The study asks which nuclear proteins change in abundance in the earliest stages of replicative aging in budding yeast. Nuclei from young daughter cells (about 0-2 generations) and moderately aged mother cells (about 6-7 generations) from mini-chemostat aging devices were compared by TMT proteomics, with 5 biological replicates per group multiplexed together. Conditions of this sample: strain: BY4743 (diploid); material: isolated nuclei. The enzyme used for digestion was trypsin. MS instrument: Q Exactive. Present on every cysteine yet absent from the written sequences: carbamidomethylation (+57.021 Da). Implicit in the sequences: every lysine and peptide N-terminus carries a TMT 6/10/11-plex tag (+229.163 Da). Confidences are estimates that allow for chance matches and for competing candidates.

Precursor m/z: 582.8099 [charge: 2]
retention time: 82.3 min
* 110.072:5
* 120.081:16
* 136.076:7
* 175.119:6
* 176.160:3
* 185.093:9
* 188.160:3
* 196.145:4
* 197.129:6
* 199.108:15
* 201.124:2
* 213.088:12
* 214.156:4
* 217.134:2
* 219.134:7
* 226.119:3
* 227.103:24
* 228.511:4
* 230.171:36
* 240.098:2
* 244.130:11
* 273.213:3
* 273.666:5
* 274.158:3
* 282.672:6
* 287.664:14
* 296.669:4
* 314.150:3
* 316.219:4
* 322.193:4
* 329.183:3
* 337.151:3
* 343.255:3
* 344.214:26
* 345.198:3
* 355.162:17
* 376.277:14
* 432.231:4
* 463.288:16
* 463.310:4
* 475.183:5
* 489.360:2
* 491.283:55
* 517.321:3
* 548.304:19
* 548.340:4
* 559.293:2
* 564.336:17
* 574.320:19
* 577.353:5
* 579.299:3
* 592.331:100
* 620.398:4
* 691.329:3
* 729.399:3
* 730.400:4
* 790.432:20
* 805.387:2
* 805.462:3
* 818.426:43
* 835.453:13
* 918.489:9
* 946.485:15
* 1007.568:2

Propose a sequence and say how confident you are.
NFTPEQIS
Match confidence: 95%

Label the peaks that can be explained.
b3 592.331; b2 491.283; b5 818.426; cleaved tag 230.171; b1 344.214; int PE 227.103; a5 790.432; b3-H2O 574.320; a3 564.336; int PEQ 355.162; a2 463.288; immonium F 120.081; int TP 199.108; b6 946.485; a6 918.489; y2 219.134; a1 316.219; int PEQ-H2O 337.151; y3-H2O 329.183; y2-H2O 201.124

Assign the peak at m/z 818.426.
m/z 818.426 is labelled b5, which refers to the first 5 residues (NFTPE), charge 1+.

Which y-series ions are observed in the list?
y2.

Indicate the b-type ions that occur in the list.
b1, b2, b3, b5 and b6.